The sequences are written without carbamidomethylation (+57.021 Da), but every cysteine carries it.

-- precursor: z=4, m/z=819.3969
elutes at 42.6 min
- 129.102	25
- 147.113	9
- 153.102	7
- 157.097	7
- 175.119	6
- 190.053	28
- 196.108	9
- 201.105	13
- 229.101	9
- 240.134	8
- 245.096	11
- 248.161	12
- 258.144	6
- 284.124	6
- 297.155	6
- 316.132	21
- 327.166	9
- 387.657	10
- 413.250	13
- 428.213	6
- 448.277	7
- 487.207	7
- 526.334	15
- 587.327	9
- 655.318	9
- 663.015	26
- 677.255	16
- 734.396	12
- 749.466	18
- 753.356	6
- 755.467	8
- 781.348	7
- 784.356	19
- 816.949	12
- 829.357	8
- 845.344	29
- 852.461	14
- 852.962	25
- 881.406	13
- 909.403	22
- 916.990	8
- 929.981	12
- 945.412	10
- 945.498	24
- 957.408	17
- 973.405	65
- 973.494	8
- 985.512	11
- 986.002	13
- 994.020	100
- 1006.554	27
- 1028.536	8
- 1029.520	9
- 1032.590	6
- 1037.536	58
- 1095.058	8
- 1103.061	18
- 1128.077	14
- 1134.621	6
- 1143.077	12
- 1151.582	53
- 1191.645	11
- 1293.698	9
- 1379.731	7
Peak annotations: 129.102: y1-H2O | 147.113: y1 | 190.053: b1 | 201.105: int(PM-CO) | 229.101: int(PM) | 284.124: int(DPA) | 297.155: int(PAQ) | 316.132: int(PMS) | 387.657: b6++ | 487.207: b8++ | 663.015: y19+++ | 677.255: b5 | 749.466: y6 | 781.348: b7-CH4SO | 816.949: y15++ | 845.344: b7 | 852.461: y16++ | 852.962: y16++ isotope | 909.403: b8-CH4SO | 916.990: y17++ | 945.412: a8 | 945.498: y18++ | 973.405: b8 | 985.512: y19-NH3++ | 994.020: y19++ | 1028.536: y20-H2O++ | 1032.590: y9 | 1037.536: y20++ | 1103.061: y21++ | 1143.077: y22-NH3++ | 1151.582: y22++
Possible peptides:
1. [Acetyl]-M[Oxidation]ESRDPAQPMSPGEATQSGARPADRYGLLK - 0.99
Bonds covered: 15 of 29
Protein match: Myb-binding protein 1A (MYBBP1A, Q9BQG0)
Position in protein: 1-30
Measured neutral mass: 3273.558 Da
Order not fixed by the main ion series: E2-D5, T16-R21, P22-D24, R25-L29

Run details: In terms of species, the sample is from Homo sapiens. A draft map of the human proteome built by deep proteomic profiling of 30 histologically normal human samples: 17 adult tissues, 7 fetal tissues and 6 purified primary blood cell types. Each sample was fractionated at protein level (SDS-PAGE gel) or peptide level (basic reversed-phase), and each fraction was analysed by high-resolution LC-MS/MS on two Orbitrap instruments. Experimental condition: clinical group: histologically normal; time: fetal; material: ovary; extract: basic reversed-phase peptide fractionation; method: basic reversed-phase fractionation, LTQ Orbitrap Elite; fraction: 06. Digest: trypsin. Peptides were fragmented with HCD.